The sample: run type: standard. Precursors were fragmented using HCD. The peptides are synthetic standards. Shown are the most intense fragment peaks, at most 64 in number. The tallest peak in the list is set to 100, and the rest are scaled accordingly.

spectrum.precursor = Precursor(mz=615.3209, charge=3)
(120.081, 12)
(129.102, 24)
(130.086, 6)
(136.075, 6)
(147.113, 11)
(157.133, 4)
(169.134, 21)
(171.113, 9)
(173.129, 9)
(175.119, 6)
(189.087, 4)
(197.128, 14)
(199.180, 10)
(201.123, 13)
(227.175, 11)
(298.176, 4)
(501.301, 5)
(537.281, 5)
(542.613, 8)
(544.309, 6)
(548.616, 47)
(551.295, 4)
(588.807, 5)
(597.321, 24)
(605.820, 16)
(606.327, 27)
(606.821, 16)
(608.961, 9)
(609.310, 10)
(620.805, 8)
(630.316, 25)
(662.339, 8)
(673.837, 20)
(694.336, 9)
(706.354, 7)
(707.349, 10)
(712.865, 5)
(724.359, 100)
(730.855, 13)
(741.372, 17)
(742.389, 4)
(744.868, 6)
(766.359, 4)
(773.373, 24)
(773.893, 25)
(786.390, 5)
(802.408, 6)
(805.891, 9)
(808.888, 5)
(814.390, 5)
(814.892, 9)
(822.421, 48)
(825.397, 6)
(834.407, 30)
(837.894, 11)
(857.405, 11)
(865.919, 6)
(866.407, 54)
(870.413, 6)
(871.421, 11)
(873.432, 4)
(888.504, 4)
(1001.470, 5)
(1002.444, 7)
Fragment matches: 175.119 [y1 +R], 630.316 [y10²⁺], 673.837 [y11²⁺ +S], 724.359 [y12²⁺ +T], 773.893 [y13²⁺ +V], 822.421 [y14²⁺ +P], 548.616 [y14³⁺], 201.123 [b2 +LS], 298.176 [b3 +P], 173.129 [a2], 609.310 [prec-H2O³⁺], 136.075 [immonium Y]
Peptide candidates:
* LSPVTSPYNSPC[Carbamidomethyl]PLRR, probability 90%
Calculated mass: 1842.9411 Da
Error: -0.1 ppm
Share of listed intensity explained: 36%
Cleavages seen: 6 of 15
Measured neutral mass: 1842.941 Da